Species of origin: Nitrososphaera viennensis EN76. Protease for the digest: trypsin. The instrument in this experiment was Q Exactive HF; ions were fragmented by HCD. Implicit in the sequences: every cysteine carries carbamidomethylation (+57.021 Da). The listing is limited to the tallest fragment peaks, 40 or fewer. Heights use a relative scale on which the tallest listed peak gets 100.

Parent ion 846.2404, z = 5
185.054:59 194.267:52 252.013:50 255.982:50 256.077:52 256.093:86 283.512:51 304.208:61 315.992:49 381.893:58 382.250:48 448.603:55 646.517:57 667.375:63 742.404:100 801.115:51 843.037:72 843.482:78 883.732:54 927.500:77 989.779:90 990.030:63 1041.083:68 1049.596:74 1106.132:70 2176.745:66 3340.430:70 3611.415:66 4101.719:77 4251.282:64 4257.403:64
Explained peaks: [(1049.596, "y18++"), (1106.132, "y19++"), (843.482, "y22+++"), (1041.083, "y18-NH3++"), (185.054, "b2-H2O"), (256.093, "b3-H2O")]
Assignment: DSAFTPAHWWLYSHFVALPVGWGMVAIYDRRVPILR
How sure: tentative
Also possible: nothing close
Observed mass: 4226.166 Da